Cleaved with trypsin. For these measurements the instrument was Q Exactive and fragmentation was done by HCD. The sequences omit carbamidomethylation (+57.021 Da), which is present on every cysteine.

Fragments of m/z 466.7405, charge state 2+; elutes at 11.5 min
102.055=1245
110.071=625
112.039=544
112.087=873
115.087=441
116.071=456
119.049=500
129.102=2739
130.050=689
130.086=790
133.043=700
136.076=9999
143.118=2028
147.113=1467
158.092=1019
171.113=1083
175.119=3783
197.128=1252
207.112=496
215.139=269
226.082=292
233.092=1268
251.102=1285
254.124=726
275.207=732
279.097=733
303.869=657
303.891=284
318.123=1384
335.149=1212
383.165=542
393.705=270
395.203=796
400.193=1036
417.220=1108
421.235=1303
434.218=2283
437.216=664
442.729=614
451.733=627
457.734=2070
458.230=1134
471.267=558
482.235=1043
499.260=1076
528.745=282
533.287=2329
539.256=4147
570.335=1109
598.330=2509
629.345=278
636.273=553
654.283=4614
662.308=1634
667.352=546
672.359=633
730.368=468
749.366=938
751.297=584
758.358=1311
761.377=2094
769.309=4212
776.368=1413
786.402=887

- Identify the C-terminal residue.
  R, that is, arginine.

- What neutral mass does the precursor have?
  The m/z less the proton mass (1.00728), all multiplied by 2, is 931.466 Da.

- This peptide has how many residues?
  7 residues in total.

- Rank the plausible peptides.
  [+42.0106]-SNRVVCR
Estimated confidence: 0.99

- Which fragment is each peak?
  m/z 102.055: a(1)
m/z 112.087: Imm-R-NH3
m/z 130.050: b(1)
m/z 133.043: Imm-C(cam)
m/z 158.092: y(1)-NH3
m/z 175.119: y(1)
m/z 226.082: b(2)-H2O
m/z 318.123: y(2)-NH3
m/z 335.149: y(2)
m/z 383.165: b(3)-NH3
m/z 393.705: y(6)-NH3²⁺
m/z 400.193: b(3)
m/z 434.218: y(3)
m/z 457.734: precursor-H2O²⁺
m/z 458.230: precursor-NH3²⁺
m/z 471.267: a(4)
m/z 482.235: b(4)-NH3
m/z 499.260: b(4)
m/z 533.287: y(4)
m/z 570.335: a(5)
m/z 598.330: b(5)
m/z 672.359: y(5)-NH3
m/z 730.368: a(6)
m/z 758.358: b(6)
m/z 786.402: y(6)-NH3

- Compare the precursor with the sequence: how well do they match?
  The m/z should be 466.7402 in theory, so the error is +0.7 ppm.